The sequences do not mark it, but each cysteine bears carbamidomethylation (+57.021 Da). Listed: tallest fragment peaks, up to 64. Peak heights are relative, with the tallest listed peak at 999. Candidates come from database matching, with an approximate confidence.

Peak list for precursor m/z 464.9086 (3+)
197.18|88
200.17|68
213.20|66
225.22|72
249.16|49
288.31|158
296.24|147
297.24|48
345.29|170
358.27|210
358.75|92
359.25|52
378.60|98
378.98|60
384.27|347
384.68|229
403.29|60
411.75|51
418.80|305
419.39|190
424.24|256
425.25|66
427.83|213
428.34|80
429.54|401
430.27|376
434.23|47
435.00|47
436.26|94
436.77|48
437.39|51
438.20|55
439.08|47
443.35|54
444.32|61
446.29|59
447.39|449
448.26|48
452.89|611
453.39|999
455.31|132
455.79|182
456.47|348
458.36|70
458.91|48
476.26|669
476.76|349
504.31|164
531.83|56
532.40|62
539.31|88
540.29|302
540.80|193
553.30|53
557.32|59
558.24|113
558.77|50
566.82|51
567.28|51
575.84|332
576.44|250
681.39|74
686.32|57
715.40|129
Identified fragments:
288.31  y2
296.24  b3-H2O
428.34  y4-H2O
430.27  y9 2+
446.29  y4
540.29  y11 2+
Peptide call: LAEYGAASPSSAIR [0.90]
Modifications: none | Molecular formula: C60H97N17O21 | Error: -0.4 ppm | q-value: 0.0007 | Protein: Homeobox protein Hox-D1 (HOXD1, Q9GZZ0) | Location: 220-233 | Protein's organism: Homo sapiens | Observed mass: 1391.704 Da | Order not shown by the fragments: L1-E3, Y4-G5, A6-S10, S11-A12, I13-R14

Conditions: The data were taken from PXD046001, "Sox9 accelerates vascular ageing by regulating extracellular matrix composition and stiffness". This one is from Homo sapiens. Sample details: strain: primary aortic vascular smooth muscle cells; material: decellularized extracellular matrix; genotype: Sox9 overexpression; treatment: EGFP-CMV-Sox9 adenovirus; cell state: young (early passage). The protease here was trypsin. MS/MS acquired on Orbitrap Fusion Lumos. Expect fragment mass errors of up to 0.5 m/z.